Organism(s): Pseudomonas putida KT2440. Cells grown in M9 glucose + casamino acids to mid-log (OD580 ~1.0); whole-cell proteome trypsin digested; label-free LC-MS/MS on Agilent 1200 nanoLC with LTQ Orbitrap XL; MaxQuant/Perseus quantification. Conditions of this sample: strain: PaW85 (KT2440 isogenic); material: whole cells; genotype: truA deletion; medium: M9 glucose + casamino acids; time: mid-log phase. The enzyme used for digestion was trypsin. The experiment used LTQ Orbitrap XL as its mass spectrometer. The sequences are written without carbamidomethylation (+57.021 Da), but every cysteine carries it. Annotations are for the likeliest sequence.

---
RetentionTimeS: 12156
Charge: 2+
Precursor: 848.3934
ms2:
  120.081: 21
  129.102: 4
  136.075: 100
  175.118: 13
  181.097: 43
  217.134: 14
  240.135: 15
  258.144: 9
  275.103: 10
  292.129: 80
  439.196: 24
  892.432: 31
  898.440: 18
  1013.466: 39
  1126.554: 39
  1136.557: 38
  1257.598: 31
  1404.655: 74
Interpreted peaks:
175.118: y1
898.440: y7
1013.466: y8
1126.554: y9
1257.598: y10
1404.655: y11
292.129: b2
439.196: b3
275.103: b2-NH3
120.081: imm F
136.075: imm Y
Peptide call: YQFMLDNAEYFVR 99%
Modified residues: none
Precursor mass error: -2.4 ppm
Cleavages seen: 6 of 12
Source protein: Esterified fatty acid cis/trans isomerase (cti, Q88KB4)
Protein positions: 343-355
Species: Pseudomonas putida
Residues whose order the peaks leave open: Y1-Q2, N7-V12